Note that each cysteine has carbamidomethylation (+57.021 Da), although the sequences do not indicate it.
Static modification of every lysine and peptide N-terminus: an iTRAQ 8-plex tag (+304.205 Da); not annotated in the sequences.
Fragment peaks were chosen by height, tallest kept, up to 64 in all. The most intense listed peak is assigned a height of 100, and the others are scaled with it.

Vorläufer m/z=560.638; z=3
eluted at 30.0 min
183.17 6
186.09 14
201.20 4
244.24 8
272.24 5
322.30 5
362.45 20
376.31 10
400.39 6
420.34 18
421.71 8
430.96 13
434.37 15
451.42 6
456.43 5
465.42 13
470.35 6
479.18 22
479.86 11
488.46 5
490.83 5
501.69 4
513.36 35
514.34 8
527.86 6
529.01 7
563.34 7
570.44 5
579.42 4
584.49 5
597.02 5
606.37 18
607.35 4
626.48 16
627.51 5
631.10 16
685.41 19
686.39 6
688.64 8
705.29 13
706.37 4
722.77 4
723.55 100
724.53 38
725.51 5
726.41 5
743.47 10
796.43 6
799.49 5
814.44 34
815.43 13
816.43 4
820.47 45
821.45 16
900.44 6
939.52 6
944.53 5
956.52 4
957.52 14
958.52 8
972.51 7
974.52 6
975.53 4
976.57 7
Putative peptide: DGEVDHPIIQPR
Chance of being right: 0.99
Modifications: only the fixed ones; Molecular formula: C66[13C]7H118N21[15N]O23; Theoretical neutral mass: 1678.8945 Da; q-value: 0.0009; Protein: Voltage-dependent L-type calcium channel subunit alpha (Cacna1c, A0A8I5YBT4); Residues: 1103-1114; Precursor neutral mass: 1678.892 Da; Residues the ladder does not order: G2-E3, P11-R12
Assigned peaks: 272.24 [y2] | 362.45 [y6++] | 400.39 [y3] | 420.34 [b1] | 430.96 [y7++] | 488.46 [y8++] | 513.36 [y4] | 514.34 [y4 iso1] | 527.86 [b7++] | 584.49 [b8++] | 606.37 [b3] | 607.35 [b3 iso1] | 626.48 [y5] | 627.51 [y5 iso1] | 631.10 [y11++] | 705.29 [b4 or b10++] | 723.55 [y6] | 724.53 [y6 iso1] | 820.47 [b5] | 821.45 [b5 iso1] | 939.52 [b6-H2O] | 957.52 [b6] | 958.52 [b6 iso1]

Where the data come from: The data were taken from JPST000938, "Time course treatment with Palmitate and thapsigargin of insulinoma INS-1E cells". Organism: Rattus rattus. The sample: material: INS-1E insulinoma cells; strain: INS-1E. Cleaved with trypsin. Peptides were fragmented with CID and the spectra were recorded on LTQ Orbitrap Velos. Fragment masses are of low resolution, good to about 0.5 m/z.